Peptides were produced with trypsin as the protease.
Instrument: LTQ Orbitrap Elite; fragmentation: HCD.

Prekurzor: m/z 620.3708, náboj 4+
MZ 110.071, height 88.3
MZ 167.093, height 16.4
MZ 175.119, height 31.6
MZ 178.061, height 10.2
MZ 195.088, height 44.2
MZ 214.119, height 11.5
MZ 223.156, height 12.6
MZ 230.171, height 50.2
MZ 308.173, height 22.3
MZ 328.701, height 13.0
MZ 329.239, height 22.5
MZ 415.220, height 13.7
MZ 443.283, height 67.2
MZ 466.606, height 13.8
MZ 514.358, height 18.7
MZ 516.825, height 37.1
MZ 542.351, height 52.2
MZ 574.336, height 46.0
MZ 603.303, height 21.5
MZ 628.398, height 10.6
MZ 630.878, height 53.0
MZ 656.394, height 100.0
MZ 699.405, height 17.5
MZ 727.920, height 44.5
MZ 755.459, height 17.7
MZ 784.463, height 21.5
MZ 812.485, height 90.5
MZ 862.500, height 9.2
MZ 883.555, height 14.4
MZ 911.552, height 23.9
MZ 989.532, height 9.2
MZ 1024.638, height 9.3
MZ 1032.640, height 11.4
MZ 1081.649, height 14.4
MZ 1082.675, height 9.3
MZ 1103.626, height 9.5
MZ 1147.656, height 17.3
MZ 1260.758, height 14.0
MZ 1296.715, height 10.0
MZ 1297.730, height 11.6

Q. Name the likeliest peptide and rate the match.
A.
* [TMT6plex]-VNVNVGVLGHIDSGK[TMT6plex]TALAR, 0.99

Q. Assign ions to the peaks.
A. 110.071 -> imm. H | 167.093 -> int GH-28 | 175.119 -> y1 | 195.088 -> int GH | 214.119 -> int NV | 230.171 -> intact tag | 308.173 -> int LGH | 329.239 -> b1 | 443.283 -> b2 | 466.606 -> y11(3+) | 514.358 -> a3 | 516.825 -> y8(2+) | 542.351 -> b3 | 574.336 -> y9(2+) | 628.398 -> a4 | 630.878 -> y10(2+) | 656.394 -> b4 | 699.405 -> y11(2+) | 727.920 -> y12(2+) | 755.459 -> b5 | 784.463 -> y13(2+) | 812.485 -> b6 | 862.500 -> y15(2+) | 883.555 -> a7 | 911.552 -> b7 | 1024.638 -> b8 | 1032.640 -> y8 | 1081.649 -> b9 | 1147.656 -> y9 | 1260.758 -> y10

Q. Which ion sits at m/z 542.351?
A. The peak at m/z 542.351 is assigned to b3, which represents the first 3 residues (VNV), charge 1+.

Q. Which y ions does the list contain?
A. y1, y8, y9, y10, y11, y12, y13 and y15.